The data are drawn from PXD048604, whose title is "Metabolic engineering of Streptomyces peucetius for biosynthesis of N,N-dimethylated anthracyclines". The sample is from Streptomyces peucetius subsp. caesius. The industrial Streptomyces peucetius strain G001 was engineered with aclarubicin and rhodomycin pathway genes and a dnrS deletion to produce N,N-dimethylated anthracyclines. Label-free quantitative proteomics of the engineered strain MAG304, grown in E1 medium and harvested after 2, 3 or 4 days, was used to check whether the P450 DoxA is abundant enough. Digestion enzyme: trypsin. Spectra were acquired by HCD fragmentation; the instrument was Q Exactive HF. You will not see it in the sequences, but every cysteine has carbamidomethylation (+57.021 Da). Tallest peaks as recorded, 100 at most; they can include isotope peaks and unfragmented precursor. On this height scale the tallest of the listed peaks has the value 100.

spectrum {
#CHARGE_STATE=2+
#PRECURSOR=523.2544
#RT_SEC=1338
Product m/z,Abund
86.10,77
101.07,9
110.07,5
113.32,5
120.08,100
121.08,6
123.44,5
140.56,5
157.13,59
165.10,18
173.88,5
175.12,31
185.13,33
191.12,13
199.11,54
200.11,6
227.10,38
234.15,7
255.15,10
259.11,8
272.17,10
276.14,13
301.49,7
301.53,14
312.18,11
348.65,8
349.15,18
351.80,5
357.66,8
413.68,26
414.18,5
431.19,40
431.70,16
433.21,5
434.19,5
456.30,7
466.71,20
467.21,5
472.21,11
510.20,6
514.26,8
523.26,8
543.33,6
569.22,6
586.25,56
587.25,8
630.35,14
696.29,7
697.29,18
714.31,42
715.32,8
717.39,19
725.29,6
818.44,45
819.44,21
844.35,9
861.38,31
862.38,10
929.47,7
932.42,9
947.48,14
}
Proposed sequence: LAFQNCHR
Chance of being right: 99%
PTMs: only the fixed ones; Elemental formula: C44H68N16O12S; Monoisotopic mass: 1044.4923 Da; Matched intensity: 61%; Source protein: SCO5389 family protein (OGH68_25140, A0ABY6IER8); Precursor neutral mass: 1044.494 Da; Stretches of unproven order: none
Fragment matches: F immonium (120.08) | L/I immonium (86.10) | a2 (157.13) | y4 (586.25) | y5 (714.31) | y6^2+ (431.19) | b2 (185.13) | y1 (175.12) | y6 (861.38) | y7^2+ (466.71) | y5-NH3^2+ (349.15) | y5-NH3 (697.29) | y6^2+ M+1 (431.70) | int FQ (276.14) | y3 (472.21) | y2 (312.18) | y6 M+1 (862.38) | Q immonium (101.07) | y6-NH3 (844.35) | y7 (932.42) | y4 M+1 (587.25) | y5 M+1 (715.32) | y5^2+ (357.66) | F immonium M+1 (121.08) | y4-NH3 (569.22) | y7^2+ M+1 (467.21) | H immonium (110.07)
Apparently also in the isolation window: PETSSSALPR [z=2] - b2 (227.10) | y2 (272.17) | y4 (456.30) | y5 (543.33) | y6 (630.35) | y7 (717.39) | y8 (818.44) | y9 (947.48)